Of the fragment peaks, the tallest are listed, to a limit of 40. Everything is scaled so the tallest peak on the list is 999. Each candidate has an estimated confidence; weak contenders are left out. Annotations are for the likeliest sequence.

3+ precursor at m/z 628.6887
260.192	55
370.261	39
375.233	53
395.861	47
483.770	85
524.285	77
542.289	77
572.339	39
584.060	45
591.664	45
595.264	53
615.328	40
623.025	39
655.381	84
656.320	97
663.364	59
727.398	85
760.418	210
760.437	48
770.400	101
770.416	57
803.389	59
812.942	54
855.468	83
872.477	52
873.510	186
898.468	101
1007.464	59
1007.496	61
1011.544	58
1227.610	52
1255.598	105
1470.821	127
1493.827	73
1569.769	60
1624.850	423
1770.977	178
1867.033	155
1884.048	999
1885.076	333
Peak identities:
260.192 → y2 +IK
760.418 → y6
873.510 → y7 +I
1470.821 → y12
1770.977 → y15 +GDK
542.289 → b5
655.381 → b6 +I
770.400 → b7 +D
898.468 → b8 +Q
1011.544 → b9 +L
1624.850 → b14
812.942 → b14++
663.364 → y11-NH3++
727.398 → y12-NH3++
524.285 → b5-H2O
1884.048 → precursor
Top candidate: LGDKQIDQLIEKQDIK
Chance of being right: 50%
Other candidates: LGDKQLDQLIEKQDIK (50%)

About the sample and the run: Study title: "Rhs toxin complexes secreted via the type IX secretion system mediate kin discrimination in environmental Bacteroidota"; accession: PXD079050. Species: Chryseobacterium nematophagum. The sample: material: culture supernatant (secreted proteins); genotype: wild type; time: overnight culture; extract: TCA precipitation. For digestion, trypsin was used. Data were collected on timsTOF HT.